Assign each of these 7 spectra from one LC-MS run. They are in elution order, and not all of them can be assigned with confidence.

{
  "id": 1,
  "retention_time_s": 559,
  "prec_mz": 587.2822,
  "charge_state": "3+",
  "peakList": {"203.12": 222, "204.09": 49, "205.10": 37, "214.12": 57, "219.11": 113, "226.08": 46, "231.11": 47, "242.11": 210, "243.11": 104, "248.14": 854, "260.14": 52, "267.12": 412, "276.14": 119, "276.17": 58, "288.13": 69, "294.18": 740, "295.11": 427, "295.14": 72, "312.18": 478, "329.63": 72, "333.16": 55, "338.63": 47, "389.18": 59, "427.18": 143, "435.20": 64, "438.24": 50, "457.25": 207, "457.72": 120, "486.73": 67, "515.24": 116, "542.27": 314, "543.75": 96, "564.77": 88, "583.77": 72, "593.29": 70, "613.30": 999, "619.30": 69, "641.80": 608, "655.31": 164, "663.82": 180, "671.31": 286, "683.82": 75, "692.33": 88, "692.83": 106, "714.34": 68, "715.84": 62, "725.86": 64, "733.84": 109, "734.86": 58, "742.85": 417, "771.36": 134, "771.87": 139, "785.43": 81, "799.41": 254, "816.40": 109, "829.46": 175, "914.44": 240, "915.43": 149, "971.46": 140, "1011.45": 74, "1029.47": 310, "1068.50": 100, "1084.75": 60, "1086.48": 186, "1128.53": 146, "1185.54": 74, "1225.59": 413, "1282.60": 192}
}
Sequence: [Carbamidomethyl]-AFGTTPVDDKETEHR [70%]
Peak annotations:
205.10,int. FG
248.14,a2
276.14,b2
312.18,y2
333.16,b3
427.18,int. PVDD
457.72,y7++
515.24,y8++
542.27,y4
564.77,y9++
613.30,y10++
655.31,y11-NH3++
663.82,y11++
671.31,y5
714.34,y12++
733.84,y13-H2O++
742.85,y13++
799.41,y6
816.40,y14++
914.44,y7
1011.45,y8-H2O
1029.47,y8
1128.53,y9
1225.59,y10

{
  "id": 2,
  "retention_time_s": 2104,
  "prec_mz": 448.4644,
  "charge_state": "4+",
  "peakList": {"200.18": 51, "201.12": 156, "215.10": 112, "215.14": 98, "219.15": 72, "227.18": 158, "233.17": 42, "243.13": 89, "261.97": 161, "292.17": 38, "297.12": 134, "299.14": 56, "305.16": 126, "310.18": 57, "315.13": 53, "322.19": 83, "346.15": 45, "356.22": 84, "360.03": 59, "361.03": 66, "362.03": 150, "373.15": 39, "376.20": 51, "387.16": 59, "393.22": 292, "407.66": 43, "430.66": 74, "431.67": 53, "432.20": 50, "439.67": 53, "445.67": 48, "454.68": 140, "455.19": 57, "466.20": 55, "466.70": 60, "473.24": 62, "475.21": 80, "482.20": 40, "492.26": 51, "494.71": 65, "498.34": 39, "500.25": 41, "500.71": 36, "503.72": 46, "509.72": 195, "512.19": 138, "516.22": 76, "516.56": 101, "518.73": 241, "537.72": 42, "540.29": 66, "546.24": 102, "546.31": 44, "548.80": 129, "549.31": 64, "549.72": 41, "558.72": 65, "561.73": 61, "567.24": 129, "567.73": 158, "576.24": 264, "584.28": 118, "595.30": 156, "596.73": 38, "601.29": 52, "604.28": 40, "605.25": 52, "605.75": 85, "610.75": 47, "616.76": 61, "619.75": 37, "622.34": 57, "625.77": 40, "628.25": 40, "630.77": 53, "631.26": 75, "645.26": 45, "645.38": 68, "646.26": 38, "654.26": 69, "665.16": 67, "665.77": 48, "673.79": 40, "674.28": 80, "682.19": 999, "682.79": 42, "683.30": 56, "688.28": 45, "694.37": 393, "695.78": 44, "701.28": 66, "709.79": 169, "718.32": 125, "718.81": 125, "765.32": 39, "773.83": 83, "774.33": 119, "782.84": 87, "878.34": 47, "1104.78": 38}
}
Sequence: unassigned

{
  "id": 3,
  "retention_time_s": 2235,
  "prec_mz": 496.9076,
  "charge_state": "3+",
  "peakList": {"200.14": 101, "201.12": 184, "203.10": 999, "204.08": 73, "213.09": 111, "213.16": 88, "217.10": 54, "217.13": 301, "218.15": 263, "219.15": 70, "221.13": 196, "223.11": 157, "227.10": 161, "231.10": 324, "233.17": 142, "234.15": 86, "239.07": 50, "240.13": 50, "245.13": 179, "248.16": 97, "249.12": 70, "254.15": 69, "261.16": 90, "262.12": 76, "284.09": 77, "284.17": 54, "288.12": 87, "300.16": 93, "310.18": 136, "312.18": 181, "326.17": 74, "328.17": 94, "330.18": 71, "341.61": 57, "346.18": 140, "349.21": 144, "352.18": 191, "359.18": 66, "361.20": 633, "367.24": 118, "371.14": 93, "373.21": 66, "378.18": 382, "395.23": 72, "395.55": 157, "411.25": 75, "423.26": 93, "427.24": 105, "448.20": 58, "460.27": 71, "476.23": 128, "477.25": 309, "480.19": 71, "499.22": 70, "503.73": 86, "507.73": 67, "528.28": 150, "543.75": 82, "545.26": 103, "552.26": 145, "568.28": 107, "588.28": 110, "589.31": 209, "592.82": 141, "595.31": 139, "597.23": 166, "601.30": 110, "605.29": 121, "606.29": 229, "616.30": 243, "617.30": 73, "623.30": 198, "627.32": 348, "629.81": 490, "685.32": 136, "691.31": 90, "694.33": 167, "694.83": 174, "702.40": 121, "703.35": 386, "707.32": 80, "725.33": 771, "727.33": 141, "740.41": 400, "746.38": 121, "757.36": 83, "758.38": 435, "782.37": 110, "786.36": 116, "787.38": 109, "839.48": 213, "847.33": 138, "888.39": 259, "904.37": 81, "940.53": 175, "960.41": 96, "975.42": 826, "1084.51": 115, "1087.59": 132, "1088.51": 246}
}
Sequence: unknown

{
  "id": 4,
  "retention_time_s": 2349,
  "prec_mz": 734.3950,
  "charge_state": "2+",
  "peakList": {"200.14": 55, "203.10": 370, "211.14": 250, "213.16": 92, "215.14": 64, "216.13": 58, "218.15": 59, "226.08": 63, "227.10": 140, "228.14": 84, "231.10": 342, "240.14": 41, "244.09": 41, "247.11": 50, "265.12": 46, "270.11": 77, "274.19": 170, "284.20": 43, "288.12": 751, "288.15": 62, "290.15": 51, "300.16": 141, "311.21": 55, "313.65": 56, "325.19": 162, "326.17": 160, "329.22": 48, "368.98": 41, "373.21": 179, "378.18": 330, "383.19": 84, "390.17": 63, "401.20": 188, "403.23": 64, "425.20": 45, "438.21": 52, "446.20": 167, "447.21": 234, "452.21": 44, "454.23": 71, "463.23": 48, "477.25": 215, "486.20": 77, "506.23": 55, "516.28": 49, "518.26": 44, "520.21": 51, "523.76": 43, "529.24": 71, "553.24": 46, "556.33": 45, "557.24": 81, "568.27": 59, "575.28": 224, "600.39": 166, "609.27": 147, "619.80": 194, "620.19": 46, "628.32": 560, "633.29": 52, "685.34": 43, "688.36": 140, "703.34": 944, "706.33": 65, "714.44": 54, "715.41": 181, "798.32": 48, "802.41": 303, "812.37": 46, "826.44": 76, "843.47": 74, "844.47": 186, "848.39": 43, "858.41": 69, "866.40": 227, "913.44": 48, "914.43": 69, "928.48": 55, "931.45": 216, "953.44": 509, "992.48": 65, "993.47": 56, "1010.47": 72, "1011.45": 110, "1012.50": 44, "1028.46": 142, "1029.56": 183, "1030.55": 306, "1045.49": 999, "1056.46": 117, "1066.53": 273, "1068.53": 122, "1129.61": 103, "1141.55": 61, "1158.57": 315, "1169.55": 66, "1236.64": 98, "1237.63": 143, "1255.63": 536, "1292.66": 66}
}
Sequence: LVPLNENLD[Carbamidomethyl]IDR [75%]
Peak annotations:
213.16,b2
290.15,y2
325.19,int. PLN
403.23,y3
454.23,int. PLNE
568.27,int. PLNEN
575.28,y4
619.80,y10-NH3++
628.32,y10++
688.36,y5
802.41,y6
913.44,y7-H2O
914.43,y7-NH3
931.45,y7
1028.46,y8-NH3
1045.49,y8
1141.55,y9-NH3
1158.57,y9
1237.63,y10-H2O
1255.63,y10

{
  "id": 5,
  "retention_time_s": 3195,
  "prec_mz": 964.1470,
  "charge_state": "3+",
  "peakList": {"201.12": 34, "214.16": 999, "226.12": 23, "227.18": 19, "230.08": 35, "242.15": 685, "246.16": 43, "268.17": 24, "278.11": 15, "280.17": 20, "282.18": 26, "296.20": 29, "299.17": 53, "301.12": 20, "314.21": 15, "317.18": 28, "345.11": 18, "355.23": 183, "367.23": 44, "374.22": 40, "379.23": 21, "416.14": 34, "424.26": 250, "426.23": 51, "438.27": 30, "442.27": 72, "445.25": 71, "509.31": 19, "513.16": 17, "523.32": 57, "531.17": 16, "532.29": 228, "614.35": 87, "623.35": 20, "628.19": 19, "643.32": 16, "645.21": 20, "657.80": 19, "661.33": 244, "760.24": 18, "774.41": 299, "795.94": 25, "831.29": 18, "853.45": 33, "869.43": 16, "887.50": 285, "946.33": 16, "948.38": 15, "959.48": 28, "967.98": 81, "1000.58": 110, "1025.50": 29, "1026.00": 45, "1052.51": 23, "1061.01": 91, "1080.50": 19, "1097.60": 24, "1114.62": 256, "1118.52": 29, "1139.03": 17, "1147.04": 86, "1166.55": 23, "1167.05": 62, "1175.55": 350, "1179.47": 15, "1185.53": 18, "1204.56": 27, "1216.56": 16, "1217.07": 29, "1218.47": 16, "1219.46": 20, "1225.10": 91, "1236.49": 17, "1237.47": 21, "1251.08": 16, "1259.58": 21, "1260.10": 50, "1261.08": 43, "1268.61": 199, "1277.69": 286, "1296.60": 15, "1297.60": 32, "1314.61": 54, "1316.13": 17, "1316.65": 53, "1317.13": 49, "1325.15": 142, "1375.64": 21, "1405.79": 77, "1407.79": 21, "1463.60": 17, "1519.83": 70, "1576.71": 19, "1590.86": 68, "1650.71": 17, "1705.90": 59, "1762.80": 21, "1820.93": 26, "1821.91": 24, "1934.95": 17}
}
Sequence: none found

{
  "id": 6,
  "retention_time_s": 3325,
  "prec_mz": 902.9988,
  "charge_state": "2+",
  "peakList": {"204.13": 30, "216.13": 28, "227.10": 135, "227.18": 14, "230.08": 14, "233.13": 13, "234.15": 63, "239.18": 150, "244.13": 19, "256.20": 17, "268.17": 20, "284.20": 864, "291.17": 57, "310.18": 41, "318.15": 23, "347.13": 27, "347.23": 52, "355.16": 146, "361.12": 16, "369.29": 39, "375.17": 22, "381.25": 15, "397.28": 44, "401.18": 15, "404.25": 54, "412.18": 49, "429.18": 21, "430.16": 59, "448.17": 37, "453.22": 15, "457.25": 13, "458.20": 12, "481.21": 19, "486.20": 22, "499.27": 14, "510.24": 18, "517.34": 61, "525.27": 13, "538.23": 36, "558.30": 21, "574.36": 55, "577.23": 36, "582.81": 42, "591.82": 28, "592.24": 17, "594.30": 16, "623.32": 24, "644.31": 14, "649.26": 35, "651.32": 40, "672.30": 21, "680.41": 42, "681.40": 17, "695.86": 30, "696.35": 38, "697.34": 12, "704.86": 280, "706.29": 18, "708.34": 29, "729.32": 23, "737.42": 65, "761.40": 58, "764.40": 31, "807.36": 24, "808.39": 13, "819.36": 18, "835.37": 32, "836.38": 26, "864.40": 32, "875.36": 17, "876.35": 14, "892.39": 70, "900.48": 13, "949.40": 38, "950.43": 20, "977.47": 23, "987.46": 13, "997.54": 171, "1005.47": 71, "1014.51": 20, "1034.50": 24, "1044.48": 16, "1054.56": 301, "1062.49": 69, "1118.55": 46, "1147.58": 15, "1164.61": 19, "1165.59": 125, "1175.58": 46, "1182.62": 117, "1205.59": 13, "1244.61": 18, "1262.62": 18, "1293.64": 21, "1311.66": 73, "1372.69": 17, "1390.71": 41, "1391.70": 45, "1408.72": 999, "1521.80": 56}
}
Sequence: unknown

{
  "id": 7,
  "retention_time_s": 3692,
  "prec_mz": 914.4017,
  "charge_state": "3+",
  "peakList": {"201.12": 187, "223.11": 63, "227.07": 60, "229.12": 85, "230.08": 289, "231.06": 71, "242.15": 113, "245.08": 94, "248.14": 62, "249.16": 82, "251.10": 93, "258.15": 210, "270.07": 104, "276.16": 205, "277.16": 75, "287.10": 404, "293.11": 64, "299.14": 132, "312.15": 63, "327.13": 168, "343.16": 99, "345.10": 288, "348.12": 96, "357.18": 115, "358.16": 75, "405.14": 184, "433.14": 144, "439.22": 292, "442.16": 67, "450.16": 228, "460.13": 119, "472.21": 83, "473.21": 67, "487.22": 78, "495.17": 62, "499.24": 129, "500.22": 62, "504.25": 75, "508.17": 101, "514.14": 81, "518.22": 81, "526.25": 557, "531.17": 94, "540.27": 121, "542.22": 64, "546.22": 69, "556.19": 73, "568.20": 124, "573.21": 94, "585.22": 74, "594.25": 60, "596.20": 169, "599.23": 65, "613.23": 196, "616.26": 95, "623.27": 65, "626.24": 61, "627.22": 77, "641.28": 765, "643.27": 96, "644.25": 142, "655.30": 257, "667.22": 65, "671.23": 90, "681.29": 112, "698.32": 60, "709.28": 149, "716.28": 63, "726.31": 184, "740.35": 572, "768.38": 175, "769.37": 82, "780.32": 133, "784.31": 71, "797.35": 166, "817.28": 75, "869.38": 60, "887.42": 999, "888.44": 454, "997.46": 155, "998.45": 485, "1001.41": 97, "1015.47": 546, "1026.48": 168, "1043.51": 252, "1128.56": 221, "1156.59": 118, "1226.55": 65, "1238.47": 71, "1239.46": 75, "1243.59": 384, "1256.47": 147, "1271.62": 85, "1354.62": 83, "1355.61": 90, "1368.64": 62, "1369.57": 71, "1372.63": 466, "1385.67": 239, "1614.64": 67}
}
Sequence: NGDYYLAN[Deamidated]DDNIEDIQFVDSYEK [50%]; or NGDYYLANDDN[Deamidated]IEDIQFVDSYEK [45%]
The fragments leave the site open.
Source protein: Arylphorin-like (LOC113516215, A0ABM3N0F0)
Peak annotations for the first candidate:
201.12,int. DI-CO
223.11,int. SY-CO
227.07,int. ED-H2O
229.12,int. DI
230.08,int. DN
231.06,int. N[Deamidated]D
242.15,int. IQ
245.08,int. ED
249.16,int. YL-CO
251.10,int. SY
258.15,y2-H2O
270.07,b3-NH3
276.16,y2
277.16,int. YL
287.10,b3
293.11,int. YE
299.14,int. YY-CO
327.13,int. YY
343.16,int. DNI
345.10,int. DDN
357.18,int. NIE
358.16,int. IED
433.14,b4-NH3
439.22,y3
442.16,int. DYY
450.16,b4
460.13,int. N[Deamidated]DDN
499.24,y8-H2O++
504.25,int. DIQF
526.25,y4
596.20,b5-NH3
613.23,b5
623.27,y5-H2O
641.28,y5
698.32,a6
709.28,b6-NH3
726.31,b6
740.35,y6
780.32,b7-NH3
797.35,b7
887.42,y7
997.46,y8-H2O
998.45,y8-NH3
1015.47,y8
1128.56,y9
1226.55,y10-NH3
1238.47,b11-H2O
1243.59,y10
1256.47,b11
1354.62,y11-H2O
1355.61,y11-NH3
1369.57,b12
1372.63,y11

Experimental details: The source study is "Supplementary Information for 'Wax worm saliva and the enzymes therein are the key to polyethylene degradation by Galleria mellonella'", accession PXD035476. The sample was obtained from Galleria mellonella. The sample: material: saliva; time: larva; medium: beeswax. Proteolysis: trypsin. Data were collected on Q Exactive HF.